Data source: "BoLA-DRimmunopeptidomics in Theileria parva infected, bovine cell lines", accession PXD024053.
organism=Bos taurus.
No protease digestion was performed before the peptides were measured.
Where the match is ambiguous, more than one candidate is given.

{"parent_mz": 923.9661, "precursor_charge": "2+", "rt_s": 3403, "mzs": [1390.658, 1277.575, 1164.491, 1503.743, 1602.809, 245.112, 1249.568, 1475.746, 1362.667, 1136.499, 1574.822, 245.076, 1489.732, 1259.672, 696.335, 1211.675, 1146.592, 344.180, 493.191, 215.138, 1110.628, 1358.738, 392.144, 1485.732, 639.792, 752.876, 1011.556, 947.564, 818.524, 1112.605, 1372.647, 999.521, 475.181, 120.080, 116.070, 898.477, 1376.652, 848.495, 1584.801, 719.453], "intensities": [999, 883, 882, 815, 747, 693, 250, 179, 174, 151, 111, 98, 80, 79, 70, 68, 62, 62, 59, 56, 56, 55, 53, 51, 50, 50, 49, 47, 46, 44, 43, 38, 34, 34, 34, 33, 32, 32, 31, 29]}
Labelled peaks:
ion	m/z
y2+	245.112
y3+	344.180
b2+	245.076
b3+	392.144
b4+	493.191
b10+	1164.491
b11+	1277.575
b12+	1390.658
b13+	1503.743
b14+	1602.809
b4-H2O+	475.181
b12-H2O+	1372.647
b13-H2O+	1485.732
b14-H2O+	1584.801
a10+	1136.499
a12+	1362.667
a13+	1475.746
a14+	1574.822
immonium F	120.080
Possible sequences:
  DEFTYEKGGHIILVPE - 99%
Mods: none
Chemical formula: C85H127N19O27
Calculated mass: 1845.9149 Da
Error: +1.5 ppm
Bonds covered: 8 of 15
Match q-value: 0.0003
Taxon: Bos taurus